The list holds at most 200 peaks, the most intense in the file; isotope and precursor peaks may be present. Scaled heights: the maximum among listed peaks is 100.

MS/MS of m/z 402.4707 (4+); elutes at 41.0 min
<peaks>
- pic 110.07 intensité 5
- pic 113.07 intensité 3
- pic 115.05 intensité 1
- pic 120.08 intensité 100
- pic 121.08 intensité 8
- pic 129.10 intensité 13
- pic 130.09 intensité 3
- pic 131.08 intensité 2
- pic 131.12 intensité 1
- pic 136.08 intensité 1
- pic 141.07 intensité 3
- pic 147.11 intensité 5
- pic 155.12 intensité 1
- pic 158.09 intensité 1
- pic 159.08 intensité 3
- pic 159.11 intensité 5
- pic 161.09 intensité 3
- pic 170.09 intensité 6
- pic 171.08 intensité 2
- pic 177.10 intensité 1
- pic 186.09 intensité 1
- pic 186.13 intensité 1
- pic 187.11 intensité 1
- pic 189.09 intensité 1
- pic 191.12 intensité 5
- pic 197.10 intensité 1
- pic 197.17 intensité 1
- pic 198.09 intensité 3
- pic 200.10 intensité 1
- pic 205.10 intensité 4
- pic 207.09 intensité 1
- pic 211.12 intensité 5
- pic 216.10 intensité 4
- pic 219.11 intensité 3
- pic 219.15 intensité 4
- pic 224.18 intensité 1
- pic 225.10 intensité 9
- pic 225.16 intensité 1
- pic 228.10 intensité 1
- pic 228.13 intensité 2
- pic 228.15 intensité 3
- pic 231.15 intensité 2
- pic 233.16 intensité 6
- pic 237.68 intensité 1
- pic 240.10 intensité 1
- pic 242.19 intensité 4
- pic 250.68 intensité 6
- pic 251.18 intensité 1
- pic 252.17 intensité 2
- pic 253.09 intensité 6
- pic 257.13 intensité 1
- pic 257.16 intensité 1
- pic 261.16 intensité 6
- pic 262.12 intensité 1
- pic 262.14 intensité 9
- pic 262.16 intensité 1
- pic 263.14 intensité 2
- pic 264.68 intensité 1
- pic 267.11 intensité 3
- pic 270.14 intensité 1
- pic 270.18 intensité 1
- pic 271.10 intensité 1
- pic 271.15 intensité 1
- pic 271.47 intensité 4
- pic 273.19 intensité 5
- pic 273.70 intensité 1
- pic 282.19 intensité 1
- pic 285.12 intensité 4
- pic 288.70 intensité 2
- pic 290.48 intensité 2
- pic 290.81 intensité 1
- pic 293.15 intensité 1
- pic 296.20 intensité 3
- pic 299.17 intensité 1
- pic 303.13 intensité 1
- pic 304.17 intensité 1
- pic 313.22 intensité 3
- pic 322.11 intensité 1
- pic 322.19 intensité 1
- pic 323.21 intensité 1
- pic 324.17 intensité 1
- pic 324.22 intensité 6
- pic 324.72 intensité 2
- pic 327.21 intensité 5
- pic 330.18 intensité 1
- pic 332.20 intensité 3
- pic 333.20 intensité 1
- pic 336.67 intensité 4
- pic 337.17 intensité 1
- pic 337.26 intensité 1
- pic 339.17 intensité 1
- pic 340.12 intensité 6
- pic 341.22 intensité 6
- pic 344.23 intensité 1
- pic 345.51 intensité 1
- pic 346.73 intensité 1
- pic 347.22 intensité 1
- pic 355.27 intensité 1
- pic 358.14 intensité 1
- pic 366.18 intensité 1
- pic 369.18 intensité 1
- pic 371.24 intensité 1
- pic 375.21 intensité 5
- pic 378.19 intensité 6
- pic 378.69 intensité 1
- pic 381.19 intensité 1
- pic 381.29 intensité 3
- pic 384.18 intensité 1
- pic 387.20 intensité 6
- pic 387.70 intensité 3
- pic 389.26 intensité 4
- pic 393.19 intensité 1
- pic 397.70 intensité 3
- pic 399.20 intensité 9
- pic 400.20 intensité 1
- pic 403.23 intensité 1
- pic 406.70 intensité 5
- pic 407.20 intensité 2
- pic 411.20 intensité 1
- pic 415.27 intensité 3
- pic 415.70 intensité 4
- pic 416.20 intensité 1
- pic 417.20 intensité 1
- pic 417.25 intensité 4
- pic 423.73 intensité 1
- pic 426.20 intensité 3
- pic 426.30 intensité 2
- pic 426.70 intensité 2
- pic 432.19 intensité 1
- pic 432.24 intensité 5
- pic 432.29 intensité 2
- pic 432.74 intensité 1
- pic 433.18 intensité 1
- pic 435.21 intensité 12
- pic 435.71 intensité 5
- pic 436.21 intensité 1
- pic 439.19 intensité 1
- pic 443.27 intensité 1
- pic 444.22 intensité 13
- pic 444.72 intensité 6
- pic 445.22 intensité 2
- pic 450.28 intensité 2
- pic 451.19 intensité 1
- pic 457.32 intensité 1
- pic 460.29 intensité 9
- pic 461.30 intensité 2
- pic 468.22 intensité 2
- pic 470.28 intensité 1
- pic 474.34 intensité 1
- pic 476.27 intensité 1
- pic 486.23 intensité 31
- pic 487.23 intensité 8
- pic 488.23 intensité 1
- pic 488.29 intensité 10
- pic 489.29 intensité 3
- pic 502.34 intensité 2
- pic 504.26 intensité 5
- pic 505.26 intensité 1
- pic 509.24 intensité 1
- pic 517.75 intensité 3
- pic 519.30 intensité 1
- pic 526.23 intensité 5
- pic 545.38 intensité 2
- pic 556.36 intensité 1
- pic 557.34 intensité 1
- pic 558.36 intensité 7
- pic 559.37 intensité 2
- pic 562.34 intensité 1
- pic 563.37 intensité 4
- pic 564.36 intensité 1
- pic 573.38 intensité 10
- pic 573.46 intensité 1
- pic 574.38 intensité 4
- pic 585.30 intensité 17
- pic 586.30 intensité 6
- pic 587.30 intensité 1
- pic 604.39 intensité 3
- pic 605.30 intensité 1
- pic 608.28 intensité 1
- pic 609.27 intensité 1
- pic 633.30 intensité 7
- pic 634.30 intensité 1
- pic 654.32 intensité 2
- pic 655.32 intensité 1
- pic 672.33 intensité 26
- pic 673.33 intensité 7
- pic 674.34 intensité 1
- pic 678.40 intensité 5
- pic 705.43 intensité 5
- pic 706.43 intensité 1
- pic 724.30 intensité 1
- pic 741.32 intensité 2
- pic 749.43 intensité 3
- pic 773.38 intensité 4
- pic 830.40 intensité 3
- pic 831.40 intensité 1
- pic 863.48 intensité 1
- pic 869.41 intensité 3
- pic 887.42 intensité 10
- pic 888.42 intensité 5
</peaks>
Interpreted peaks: 147.11 [y1], 262.14 [y2], 399.20 [y3], 200.10 [y3^2], 486.23 [y4], 585.30 [y5], 293.15 [y5^2], 672.33 [y6], 336.67 [y6^2], 773.38 [y7], 387.20 [y7^2], 830.40 [y8], 415.70 [y8^2], 887.42 [y9], 444.22 [y9^2], 517.75 [y10^2], 345.51 [y10^3], 369.18 [y11^3], 242.19 [b2], 355.27 [b3], 502.34 [b4], 573.38 [b5], 129.10 [y1-H2O], 130.09 [y1-NH3], 381.19 [y3-H2O], 468.22 [y4-H2O], 654.32 [y6-H2O], 378.19 [y7-H2O^2], 406.70 [y8-H2O^2], 869.41 [y9-H2O], 435.21 [y9-H2O^2], 509.24 [y10-NH3^2], 224.18 [b2-H2O], 225.16 [b2-NH3], 337.26 [b3-H2O], 556.36 [b5-NH3], 474.34 [a4], 545.38 [a5], 115.05 [internal-GG], 131.08 [internal-GT-CO], 141.07 [internal-GT-H2O], 159.08 [internal-GT], 159.11 [internal-SV-CO], 161.09 [internal-TS-CO], 171.08 [internal-TS-H2O], 177.10 [internal-FG-CO], 187.11 [internal-SV], 189.09 [internal-TS], 191.12 [internal-FA-CO], 197.10 [internal-SH-CO], 198.09 [internal-GGT-H2O], 205.10 [internal-FG], 207.09 [internal-SH-H2O], 216.10 [internal-GGT], 219.11 [internal-FA], 225.10 [internal-SH], 233.16 [internal-LF-CO], 253.09 [internal-HD], 261.16 [internal-LF], 303.13 [internal-GGTS], 322.11 [internal-SHD-H2O], 324.17 [internal-VSH], 332.20 [internal-LFA], 340.12 [internal-SHD], 389.26 [internal-KLF], 411.20 [internal-SVSH], 439.19 [internal-VSHD], 460.29 [internal-KLFA], 110.07 [imm H], 120.08 [imm F], 121.08 [imm F isotope], 262.16 [internal-LF isotope], 263.14 [y2 isotope], 333.20 [internal-LFA isotope], 337.17 [y6^2 isotope], 378.69 [y7-H2O^2 isotope], 387.70 [y7^2 isotope], 400.20 [y3 isotope], 407.20 [y8-H2O^2 isotope], 416.20 [y8^2 isotope], 435.71 [y9-H2O^2 isotope], 436.21 [y9-H2O^2 2nd isotope], 444.72 [y9^2 isotope], 445.22 [y9^2 2nd isotope], 461.30 [internal-KLFA isotope], 487.23 [y4 isotope], 488.23 [y4 2nd isotope], 574.38 [b5 isotope], 586.30 [y5 isotope], 655.32 [y6-H2O isotope], 673.33 [y6 isotope], 674.34 [y6 2nd isotope], 831.40 [y8 isotope], 888.42 [y9 isotope]
Peptide candidates:
* LKLFAFGGTSVSHDK: secure
Formula: C74H115N19O21; Theoretical neutral mass: 1605.8515 Da; Protein: Ectoderm-neural cortex protein 1 (ENC1, O14682); Protein positions: 444-458; Species: Homo sapiens; Precursor neutral mass: 1605.854 Da; Order not shown by the fragments: L1-K2

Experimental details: The sample was prepared from Homo sapiens. The digesting enzyme was trypsin. The method of fragmentation was HCD.